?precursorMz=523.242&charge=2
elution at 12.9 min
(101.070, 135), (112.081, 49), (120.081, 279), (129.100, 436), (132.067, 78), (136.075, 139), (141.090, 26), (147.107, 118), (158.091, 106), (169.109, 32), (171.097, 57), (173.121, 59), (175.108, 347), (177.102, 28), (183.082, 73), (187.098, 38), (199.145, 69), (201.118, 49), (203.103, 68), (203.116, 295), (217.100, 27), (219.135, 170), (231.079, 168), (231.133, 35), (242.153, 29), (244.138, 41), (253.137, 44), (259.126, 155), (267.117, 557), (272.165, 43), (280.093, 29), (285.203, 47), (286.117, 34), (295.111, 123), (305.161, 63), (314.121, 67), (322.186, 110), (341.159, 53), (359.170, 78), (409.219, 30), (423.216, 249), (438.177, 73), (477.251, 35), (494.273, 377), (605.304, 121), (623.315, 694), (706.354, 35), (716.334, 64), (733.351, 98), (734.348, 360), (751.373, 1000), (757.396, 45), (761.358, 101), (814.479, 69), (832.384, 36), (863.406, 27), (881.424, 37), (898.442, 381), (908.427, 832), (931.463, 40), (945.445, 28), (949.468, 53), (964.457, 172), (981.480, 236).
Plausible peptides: {"M[Oxidation]FQEATFR": "secure"}
PTMs: oxidation on M1; Calculated monoisotopic mass: 1044.4699 Da; Backbone bonds with an ion: 5 of 7; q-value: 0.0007; Neutral mass: 1044.469 Da; Peptide ends: one end was not made by the enzyme; Residues whose order the peaks leave open: A5-T6, F7-R8
Ions assigned:
(101.070, 135) = imm(Q), (112.081, 49) = ?, (120.081, 279) = imm(F), (129.100, 436) = ?, (132.067, 78) = ?, (136.075, 139) = ?, (141.090, 26) = ?, (147.107, 118) = ?, (158.091, 106) = y1-NH3, (169.109, 32) = ?, (171.097, 57) = ?, (173.121, 59) = ?, (175.108, 347) = ?, (177.102, 28) = ?, (183.082, 73) = ?, (187.098, 38) = ?, (199.145, 69) = ?, (201.118, 49) = ?, (203.103, 68) = ?, (203.116, 295) = ?, (217.100, 27) = ?, (219.135, 170) = ?, (231.079, 168) = ?, (231.133, 35) = ?, (242.153, 29) = ?, (244.138, 41) = ?, (253.137, 44) = ?, (259.126, 155) = ?, (267.117, 557) = a2, (272.165, 43) = ?, (280.093, 29) = ?, (285.203, 47) = ?, (286.117, 34) = ?, (295.111, 123) = b2, (305.161, 63) = y2-NH3, (314.121, 67) = ?, (322.186, 110) = y2, (341.159, 53) = ?, (359.170, 78) = b3-CH4SO, (409.219, 30) = ?, (423.216, 249) = ?, (438.177, 73) = ?, (477.251, 35) = ?, (494.273, 377) = y4, (605.304, 121) = y5-H2O, (623.315, 694) = y5, (706.354, 35) = ?, (716.334, 64) = ?, (733.351, 98) = ?, (734.348, 360) = y6-NH3, (751.373, 1000) = y6, (757.396, 45) = ?, (761.358, 101) = ?, (814.479, 69) = ?, (832.384, 36) = ?, (863.406, 27) = ?, (881.424, 37) = y7-NH3, (898.442, 381) = y7, (908.427, 832) = ?, (931.463, 40) = ?, (945.445, 28) = ?, (949.468, 53) = ?, (964.457, 172) = ?, (981.480, 236) = ?.

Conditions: Digestion enzyme: trypsin.